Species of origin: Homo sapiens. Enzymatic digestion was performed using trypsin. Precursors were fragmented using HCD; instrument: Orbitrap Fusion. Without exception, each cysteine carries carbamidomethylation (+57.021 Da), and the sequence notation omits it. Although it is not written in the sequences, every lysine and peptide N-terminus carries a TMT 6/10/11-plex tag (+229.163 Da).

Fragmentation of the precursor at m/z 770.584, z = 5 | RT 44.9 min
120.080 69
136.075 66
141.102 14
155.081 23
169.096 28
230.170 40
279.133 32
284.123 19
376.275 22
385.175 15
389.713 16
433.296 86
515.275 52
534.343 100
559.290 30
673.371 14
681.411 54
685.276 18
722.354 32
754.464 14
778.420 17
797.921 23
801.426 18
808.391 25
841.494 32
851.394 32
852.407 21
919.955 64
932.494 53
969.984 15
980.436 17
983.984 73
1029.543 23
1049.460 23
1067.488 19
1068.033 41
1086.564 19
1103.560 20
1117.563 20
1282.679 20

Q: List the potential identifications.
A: EAEYEESVAKEDQPAVPGETQGDSYFTGK
Probability correct: 99%

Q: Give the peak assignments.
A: F immonium at 120.080, Y immonium at 136.075, int(PA-CO) at 141.102, int(PG) at 155.081, int(PA) at 169.096, cleaved tag at 230.170, int(PGE) at 284.123, y(1) at 376.275, y(2) at 433.296, y(3) at 534.343, b(3) at 559.290, int(AKED) at 673.371, y(4) at 681.411, b(4) at 722.354, b(10)++ at 797.921, y(13)++ at 808.391, b(5) at 851.394, b(12)++ at 919.955, b(6) at 980.436, b(13)++ at 983.984, b(7)-H2O at 1049.460, b(15)++ at 1068.033, y(8) at 1103.560, b(16)++ at 1117.563

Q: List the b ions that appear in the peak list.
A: b3, b4, b5, b6, b10, b12, b13, b15 and b16.

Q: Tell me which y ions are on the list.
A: y1, y2, y3, y4, y8 and y13.

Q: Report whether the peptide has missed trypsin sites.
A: It contains 1, located after K10.